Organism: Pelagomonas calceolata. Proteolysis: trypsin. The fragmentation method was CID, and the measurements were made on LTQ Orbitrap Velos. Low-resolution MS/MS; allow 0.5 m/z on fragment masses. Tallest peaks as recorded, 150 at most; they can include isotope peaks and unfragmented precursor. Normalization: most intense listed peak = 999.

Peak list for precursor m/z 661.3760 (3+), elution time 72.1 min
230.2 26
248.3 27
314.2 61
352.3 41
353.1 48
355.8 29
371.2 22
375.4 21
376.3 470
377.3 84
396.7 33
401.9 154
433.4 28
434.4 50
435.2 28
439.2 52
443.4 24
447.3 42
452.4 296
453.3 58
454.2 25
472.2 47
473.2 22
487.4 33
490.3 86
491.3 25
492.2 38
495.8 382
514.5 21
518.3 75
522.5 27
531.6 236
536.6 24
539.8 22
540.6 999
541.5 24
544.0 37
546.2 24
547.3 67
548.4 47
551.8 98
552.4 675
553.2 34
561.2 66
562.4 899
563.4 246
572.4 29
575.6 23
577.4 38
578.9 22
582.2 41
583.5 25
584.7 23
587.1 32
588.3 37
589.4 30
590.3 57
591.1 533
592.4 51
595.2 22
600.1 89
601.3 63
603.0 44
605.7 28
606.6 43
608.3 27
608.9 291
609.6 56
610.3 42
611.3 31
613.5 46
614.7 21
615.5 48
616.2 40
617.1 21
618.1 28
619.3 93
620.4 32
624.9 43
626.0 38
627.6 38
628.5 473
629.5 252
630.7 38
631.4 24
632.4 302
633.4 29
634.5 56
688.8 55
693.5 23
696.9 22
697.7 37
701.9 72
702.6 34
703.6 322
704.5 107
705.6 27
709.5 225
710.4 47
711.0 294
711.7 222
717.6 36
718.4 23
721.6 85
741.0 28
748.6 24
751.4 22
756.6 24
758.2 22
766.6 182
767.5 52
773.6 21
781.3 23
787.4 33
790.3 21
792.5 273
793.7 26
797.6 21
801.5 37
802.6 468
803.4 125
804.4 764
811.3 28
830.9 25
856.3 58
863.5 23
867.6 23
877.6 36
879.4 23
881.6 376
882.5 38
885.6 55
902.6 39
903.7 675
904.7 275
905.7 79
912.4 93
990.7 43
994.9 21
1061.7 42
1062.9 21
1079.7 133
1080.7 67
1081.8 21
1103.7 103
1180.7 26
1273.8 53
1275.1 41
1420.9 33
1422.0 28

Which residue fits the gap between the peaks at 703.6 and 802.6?
A residue mass of 99.1, that of valine (V), matches the observed gap of 99.0.

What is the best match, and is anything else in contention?
(+229.16)-FNVIVTPDTGFWK(+229.16)
Match probability: 0.99

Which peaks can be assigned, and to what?
540.6 (y7(2+)); 562.4 (y2); 804.4 (b12(2+)); 903.7 (b6); 591.1 (y8(2+)); 628.5 (b10-H2O(2+)); 376.3 (y1); 802.6 (b5); 703.6 (b4); 452.4 (b6(2+)); 711.0 (b11(2+)); 608.9 (b9(2+)); 904.7 (b6 M+1); 563.4 (y2 M+1); 531.6 (y7-H2O(2+)); 709.5 (y3); 766.6 (y4); 401.9 (b5(2+)); 1079.7 (y7); 803.4 (b5 M+1); 704.5 (b4 M+1); 600.1 (b9-H2O(2+)); 1080.7 (y7 M+1); 1273.8 (b10); 767.5 (y4 M+1); 710.4 (y3 M+1); 1420.9 (b11); 572.4 (b3-H2O); 1422.0 (b11 M+1); 1180.7 (y8); 867.6 (y5)

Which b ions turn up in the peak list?
b4, b5, b6, b9, b10, b11 and b12.

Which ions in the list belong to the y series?
y1, y2, y3, y4, y5, y7 and y8.

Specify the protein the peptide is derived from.
UBC core domain-containing protein (PCAL00307_LOCUS20135, A0A7S4A5T5), residues 83 to 95.

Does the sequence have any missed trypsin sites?
It has none.